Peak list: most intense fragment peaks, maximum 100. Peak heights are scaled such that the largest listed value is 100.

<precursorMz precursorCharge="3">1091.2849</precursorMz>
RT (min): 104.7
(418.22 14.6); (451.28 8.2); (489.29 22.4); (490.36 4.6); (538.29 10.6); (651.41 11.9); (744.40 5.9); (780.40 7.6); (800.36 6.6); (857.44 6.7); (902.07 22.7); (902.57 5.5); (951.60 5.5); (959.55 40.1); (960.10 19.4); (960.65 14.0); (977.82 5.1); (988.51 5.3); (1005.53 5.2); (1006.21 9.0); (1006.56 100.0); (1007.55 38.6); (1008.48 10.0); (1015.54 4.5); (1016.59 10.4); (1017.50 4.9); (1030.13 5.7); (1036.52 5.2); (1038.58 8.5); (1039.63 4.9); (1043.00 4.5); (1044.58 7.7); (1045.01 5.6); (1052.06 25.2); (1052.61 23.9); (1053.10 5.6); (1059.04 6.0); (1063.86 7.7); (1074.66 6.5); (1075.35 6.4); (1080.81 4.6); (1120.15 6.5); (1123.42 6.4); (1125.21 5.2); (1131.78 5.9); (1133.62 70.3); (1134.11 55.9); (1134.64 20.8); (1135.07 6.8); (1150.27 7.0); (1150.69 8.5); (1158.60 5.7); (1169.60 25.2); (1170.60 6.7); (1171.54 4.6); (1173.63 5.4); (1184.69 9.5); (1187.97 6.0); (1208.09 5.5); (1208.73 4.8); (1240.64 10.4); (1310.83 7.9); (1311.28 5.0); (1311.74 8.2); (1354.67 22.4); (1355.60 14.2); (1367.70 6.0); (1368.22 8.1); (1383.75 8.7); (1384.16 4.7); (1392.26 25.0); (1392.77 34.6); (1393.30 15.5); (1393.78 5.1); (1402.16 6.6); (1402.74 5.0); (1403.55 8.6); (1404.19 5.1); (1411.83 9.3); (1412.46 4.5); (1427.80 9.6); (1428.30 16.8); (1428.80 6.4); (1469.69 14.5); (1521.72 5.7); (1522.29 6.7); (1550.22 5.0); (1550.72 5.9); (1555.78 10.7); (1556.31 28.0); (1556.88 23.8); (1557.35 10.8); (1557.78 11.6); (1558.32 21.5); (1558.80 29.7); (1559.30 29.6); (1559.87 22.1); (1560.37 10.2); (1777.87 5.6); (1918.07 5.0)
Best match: (tmtpro)-LAPGTIVEVWK(tmtpro)DNAYPEELSK(tmtpro), probability 99%
Monoisotopic mass: 3270.8322 Da; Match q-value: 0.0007; Neutral mass: 3270.833 Da; Order not fixed by the main ion series: P3-T5, E8-V9, P16-E17
Fragment annotation: 1006.56 (y6+) | 1133.62 (b15++) | 959.55 (b12++) | 1007.55 (y6+ M+1) | 1169.60 (y7+) | 1052.06 (b14++) | 1392.26 (y19++) | 902.07 (b11++) | 1354.67 (y9+) | 489.29 (b2+) | 418.22 (b1+) | 1469.69 (y10+) | 1355.60 (y9+ M+1) | 651.41 (y3+) | 538.29 (y2+) | 1016.59 (b13++) | 1240.64 (y8+) | 1427.80 (y20++) | 1184.69 (b9+) | 1383.75 (y19-NH3++ or y19-H2O++) | 451.28 (y1+) | 1368.22 (b19++) | 1044.58 (y12++) | 780.40 (y4+) | 857.44 (b6+) | 1170.60 (y7+ M+1) | 744.40 (b5+) | 1158.60 (y14++) | 951.60 (y11++) | 1208.09 (y15++) | 988.51 (y6-H2O+) | 1311.28 (b18++) | 1918.07 (b12+) | 490.36 (b2+ M+1)

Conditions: Sample from Macaca mulatta. Sample details: run type: fraction series; material: seminal fluid; mixed conditions: pre-THC, moderate THC, heavy THC and post-discontinuation samples plus pooled reference. Cleavage enzyme: trypsin. Spectra from Orbitrap Fusion. Low-resolution MS/MS; allow 0.5 m/z on fragment masses.